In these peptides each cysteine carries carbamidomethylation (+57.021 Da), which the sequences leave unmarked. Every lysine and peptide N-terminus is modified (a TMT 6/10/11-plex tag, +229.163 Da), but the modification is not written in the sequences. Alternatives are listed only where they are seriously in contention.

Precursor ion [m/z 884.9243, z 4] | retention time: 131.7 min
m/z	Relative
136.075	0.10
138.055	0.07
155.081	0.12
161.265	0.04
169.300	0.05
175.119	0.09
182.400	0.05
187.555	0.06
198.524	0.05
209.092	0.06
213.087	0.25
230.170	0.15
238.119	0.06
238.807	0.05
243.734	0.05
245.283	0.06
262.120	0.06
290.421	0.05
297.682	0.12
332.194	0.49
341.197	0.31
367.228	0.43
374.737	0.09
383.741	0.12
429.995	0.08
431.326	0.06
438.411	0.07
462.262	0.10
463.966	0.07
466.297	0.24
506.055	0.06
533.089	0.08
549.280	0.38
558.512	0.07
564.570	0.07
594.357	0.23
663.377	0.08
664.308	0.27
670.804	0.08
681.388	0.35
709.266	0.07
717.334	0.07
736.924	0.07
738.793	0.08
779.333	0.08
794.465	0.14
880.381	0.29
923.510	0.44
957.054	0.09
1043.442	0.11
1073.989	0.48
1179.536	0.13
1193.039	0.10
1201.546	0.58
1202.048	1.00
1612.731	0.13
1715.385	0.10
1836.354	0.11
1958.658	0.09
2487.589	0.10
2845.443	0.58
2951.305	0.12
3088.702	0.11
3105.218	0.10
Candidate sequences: {"HVQSLEPDPGTPGSERTEALYYTDDTAMAR": 0.90}
PTMs: only the fixed ones
Formula: C148[13C]4H235N40[15N]O54S
Intensity explained: 66%
Source protein: ADP-ribosylhydrolase ARH3 (ADPRS, Q9NX46)
Neutral mass: 3535.668 Da
Order not fixed by the main ion series: P7-D8, P9-T11, P12-Y21, T26-A29
Identified fragments:
136.075 immonium Y
155.081 int PG
175.119 y1
213.087 int PD
230.170 intact tag
297.682 b3²⁺
332.194 b4-H2O²⁺
341.197 b4²⁺
367.228 b1
462.262 b6²⁺
466.297 b2
549.280 y5
594.357 b3
663.377 b4-H2O
664.308 y6
681.388 b4
779.333 y7
794.465 b5
880.381 y8
923.510 b6
1043.442 y9
1073.989 y19²⁺
1193.039 y22-NH3²⁺
1201.546 y22²⁺
1202.048 y22²⁺ 13C

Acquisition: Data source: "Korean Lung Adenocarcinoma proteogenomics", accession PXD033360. The material is from Homo sapiens. Conditions of this sample: material: lung tissue; clinical group: never-smoker lung adenocarcinoma without EGFR or ALK alteration; extract: tryptic peptides, high-pH reversed-phase fraction, global proteome; fraction: 12. Protease used: trypsin. Data were collected with HCD fragmentation on Q Exactive.